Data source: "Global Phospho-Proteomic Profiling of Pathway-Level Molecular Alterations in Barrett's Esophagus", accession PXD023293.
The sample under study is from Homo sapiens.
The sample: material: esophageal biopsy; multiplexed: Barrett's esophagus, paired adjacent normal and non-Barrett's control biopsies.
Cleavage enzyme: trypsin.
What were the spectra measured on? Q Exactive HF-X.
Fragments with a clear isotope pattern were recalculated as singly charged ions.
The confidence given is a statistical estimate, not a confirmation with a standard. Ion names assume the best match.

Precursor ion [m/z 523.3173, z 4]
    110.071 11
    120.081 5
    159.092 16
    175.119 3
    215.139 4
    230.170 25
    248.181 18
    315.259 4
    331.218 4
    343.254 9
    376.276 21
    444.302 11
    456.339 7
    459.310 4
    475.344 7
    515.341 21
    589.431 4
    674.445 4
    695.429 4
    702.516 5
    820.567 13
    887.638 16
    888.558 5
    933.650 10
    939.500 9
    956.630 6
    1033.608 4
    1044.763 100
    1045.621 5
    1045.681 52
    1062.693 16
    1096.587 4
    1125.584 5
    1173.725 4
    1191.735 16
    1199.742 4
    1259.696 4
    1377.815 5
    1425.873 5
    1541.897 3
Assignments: 159.09 immonium W; 230.17 tag ion; 331.22 b1; 376.28 y1; 444.30 b2; 515.34 b3; 695.43 b5-H2O; 820.57 y3; 933.65 y4; 1045.62 parent²⁺; 1062.69 y5; 1173.73 y6-H2O; 1191.74 y6; 1377.82 y7
Likeliest peptide: (tmt)-TLAPTWEELSK(tmt)K(tmt) (99%)
PTMs: a TMT 6/10/11-plex tag on the N-terminus, a TMT 6/10/11-plex tag on K11 and a TMT 6/10/11-plex tag on K12; Calculated monoisotopic mass: 2089.2392 Da; Error: +0.4 ppm; Intensity explained: 36%; Bond coverage: 9 of 11; Protein's organism: Homo sapiens